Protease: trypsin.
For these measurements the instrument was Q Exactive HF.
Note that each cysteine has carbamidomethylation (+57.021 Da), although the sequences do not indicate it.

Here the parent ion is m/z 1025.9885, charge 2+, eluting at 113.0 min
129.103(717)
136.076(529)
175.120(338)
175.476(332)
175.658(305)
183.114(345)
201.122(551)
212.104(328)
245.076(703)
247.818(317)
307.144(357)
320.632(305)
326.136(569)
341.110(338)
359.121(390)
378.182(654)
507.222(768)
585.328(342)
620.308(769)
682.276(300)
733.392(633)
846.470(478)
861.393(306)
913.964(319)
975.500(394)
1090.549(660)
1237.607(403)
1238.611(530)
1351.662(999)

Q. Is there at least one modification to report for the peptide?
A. Nope.

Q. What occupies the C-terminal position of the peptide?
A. That is lysine (K).

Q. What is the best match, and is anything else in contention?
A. EVDENLNFDEIILEACK (0.99)

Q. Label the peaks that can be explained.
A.
y2 +CK	307.144
y3 +A	378.182
y4 +E	507.222
y5 +L	620.308
y6 +I	733.392
y7 +I	846.470
y8 +E	975.500
y9 +D	1090.549
y10 +F	1237.607
y11 +N	1351.662
y1-H2O	129.103
b3-H2O	326.136
a2	201.122
int(DE)	245.076
int(DEN-H2O)	341.110
int(DEN)	359.121
y10 13C	1238.611

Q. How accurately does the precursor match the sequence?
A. With a calculated m/z of 1025.9855, the error comes to +2.9 ppm.

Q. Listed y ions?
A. y2, y3, y4, y5, y6, y7, y8, y9, y10 and y11.

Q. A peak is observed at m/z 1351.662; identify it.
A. m/z 1351.662 is assigned as y11, that is, the last 11 residues (NFDEIILEACK), charge 1+.